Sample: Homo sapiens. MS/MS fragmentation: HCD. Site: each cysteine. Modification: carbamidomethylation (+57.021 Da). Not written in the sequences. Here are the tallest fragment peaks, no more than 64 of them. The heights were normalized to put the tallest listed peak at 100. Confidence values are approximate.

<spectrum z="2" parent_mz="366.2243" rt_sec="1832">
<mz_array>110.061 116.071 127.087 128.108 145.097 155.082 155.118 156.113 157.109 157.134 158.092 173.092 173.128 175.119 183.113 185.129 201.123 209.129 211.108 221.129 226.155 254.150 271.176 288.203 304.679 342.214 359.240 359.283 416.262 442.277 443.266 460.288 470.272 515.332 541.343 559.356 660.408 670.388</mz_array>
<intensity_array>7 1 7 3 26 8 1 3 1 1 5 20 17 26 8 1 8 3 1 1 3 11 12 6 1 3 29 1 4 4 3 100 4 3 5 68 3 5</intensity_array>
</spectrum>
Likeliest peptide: ATVTALR
Confidence in the match: 99%
Other candidates: none close
Molecular formula: C31H58N10O10 | Calculated monoisotopic mass: 730.4337 Da | Explained intensity: 88%
Marked peaks: 145.097 -> a2, 155.082 -> b2-H2O, 157.109 -> y1-H2O, 157.134 -> internal AL-CO, 158.092 -> y1-NH3, 173.092 -> b2, 173.128 -> internal TV-CO, 175.119 -> y1, 183.113 -> internal TV-H2O, 185.129 -> internal AL, 201.123 -> internal TV, 254.150 -> b3-H2O, 271.176 -> y2-NH3, 288.203 -> y2, 342.214 -> y3-NH3, 359.240 -> y3, 442.277 -> y4-H2O, 443.266 -> y4-NH3, 460.288 -> y4, 541.343 -> y5-H2O, 559.356 -> y5, 660.408 -> y6